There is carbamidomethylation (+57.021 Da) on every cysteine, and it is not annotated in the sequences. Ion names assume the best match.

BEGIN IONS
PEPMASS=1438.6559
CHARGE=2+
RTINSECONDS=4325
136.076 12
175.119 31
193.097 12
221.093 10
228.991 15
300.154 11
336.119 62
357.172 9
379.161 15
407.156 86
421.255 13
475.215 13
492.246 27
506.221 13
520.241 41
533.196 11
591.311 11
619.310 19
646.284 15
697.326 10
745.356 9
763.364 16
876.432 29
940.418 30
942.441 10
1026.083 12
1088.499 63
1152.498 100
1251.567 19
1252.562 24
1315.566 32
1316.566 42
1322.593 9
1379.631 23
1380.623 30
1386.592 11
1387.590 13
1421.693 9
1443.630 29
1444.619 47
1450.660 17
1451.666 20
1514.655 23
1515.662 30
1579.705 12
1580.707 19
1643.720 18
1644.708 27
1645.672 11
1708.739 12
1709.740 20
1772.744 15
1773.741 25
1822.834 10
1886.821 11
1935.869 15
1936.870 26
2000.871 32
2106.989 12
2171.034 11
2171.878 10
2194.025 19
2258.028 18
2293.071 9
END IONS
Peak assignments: {"y1 +R": 175.119, "y3 +FV": 421.255, "y5 +M(+15.99)E": 697.326, "y7 +NE": 940.418, "y9 +PD": 1152.498, "y10 +Y": 1315.566, "y11 +A": 1386.592, "y12 +G": 1443.630, "y13 +A": 1514.655, "y14 +E": 1643.720, "y15 +E": 1772.744, "y17 +N(+0.98)L": 2000.871, "b2 +GY": 221.093, "b3 +D": 336.119, "b4 +A": 407.156, "b5 +I": 520.241, "b6 +V": 619.310, "b8 +SG": 763.364, "b19": 1936.870, "y9-CH4SO": 1088.499, "y10-CH4SO": 1251.567, "y11-CH4SO": 1322.593, "y12-CH4SO": 1379.631, "y13-CH4SO": 1450.660, "y14-CH4SO": 1579.705, "y15-CH4SO": 1708.739, "y21-CH4SO": 2293.071, "b8-H2O": 745.356, "a2": 193.097, "a4": 379.161, "a5": 492.246, "a6": 591.311, "internal DAI": 300.154, "imm(Y)": 136.076, "y10-CH4SO+i": 1252.562, "y10+i": 1316.566, "y12-CH4SO+i": 1380.623, "y11+i": 1387.590, "y13-CH4SO+i": 1451.666, "y13+i": 1515.662, "y14-CH4SO+i": 1580.707, "y15-CH4SO+i": 1709.740, "y15+i": 1773.741}
Plausible peptides:
  GYDAIVSGIN(+0.98)LEEAGAYPDNEM(+15.99)EFVR (0.45)
Precursor neutral mass: 2875.297 Da

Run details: Sample details: organism: Metallosphaera javensis and Candidatus Micrarchaeota ARM-1; material: whole cells; treatment: co-culture with symbiont ARM-1. Protease for the digest: trypsin. Spectra were acquired by HCD fragmentation; the instrument was Orbitrap Exploris 480.